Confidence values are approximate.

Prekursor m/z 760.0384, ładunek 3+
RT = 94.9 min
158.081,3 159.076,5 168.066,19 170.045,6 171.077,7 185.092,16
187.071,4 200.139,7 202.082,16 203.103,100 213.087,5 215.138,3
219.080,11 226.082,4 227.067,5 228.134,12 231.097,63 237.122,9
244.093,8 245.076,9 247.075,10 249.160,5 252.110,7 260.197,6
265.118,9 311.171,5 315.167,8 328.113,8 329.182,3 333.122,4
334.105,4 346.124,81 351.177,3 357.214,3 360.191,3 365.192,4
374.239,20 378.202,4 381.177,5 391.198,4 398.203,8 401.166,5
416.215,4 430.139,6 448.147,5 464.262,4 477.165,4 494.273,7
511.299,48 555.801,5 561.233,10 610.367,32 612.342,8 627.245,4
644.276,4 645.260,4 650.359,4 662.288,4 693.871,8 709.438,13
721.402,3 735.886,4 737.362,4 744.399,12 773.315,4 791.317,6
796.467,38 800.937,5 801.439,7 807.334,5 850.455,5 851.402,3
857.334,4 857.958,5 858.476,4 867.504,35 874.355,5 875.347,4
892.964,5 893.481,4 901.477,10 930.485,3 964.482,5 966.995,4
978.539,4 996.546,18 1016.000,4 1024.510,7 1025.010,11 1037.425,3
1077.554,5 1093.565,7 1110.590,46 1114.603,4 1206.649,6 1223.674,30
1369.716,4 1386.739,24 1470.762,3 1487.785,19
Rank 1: TEDMSNLTYLNEASVVHNLK
How sure: 0.99
Formula: C97H156N26O35S
Calculated monoisotopic mass: 2277.0947 Da
Error: -0.6 ppm
Intensity explained: 85%
Observed mass: 2277.093 Da
Order not shown by the fragments: T1-E2, L19-K20
Peak assignments: a2 203.10; b3 346.12; b2 231.10; y4 511.30; y10 1110.59; y7 796.47; y8 867.50; y5 610.37; y11 1223.67; y12 1386.74; y3 374.24; y13 1487.79; y9 996.55; int SN 202.08; y6 709.44; y13^2 744.40; int NL 228.13; int MS 219.08; y18^2 iso1 1025.01; int DM 247.08; y16^2 901.48; int TY 265.12; int TY-CO 237.12; int ED 245.08; int SNL 315.17; y12^2 693.87; int NE 244.09; b3-H2O 328.11; y11^2 612.34; y18^2 1024.51; y10-NH3 1093.57; y14^2 iso1 801.44; int HN 252.11; y4-NH3 494.27; int NL-CO 200.14; y2 260.20; y11-NH3 1206.65; b7 791.32; int NLT-H2O 311.17; int AS 159.08; y10^2 555.80; y14^2 800.94; int DMSN 448.15; y15^2 857.96; b8-H2O 874.36; int ED-H2O 227.07; y16-NH3^2 892.96; b2-H2O 213.09; int SNLT 416.22; int MSN 333.12; int HNL 365.19; y18-NH3^2 1016.00; b8-NH3 875.35; int LTY 378.20; y12-NH3 1369.72; y17^2 967.00; int VHNL 464.26; b7-H2O 773.32; y9-H2O 978.54; y13-NH3^2 735.89; int DMS 334.11; int YLN 391.20; int NE-H2O 226.08; b4 477.17; int NLT 329.18; y3-NH3 357.21; b9-H2O 1037.43; int VHN 351.18; int LT 215.14; int LTY-H2O 360.19; y13-NH3 1470.76

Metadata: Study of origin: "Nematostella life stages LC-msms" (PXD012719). Source organism: Nematostella vectensis. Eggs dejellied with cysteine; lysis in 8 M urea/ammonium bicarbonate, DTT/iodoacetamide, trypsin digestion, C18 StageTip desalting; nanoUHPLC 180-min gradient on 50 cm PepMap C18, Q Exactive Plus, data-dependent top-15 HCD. Protease: trypsin. Precursors were fragmented using HCD.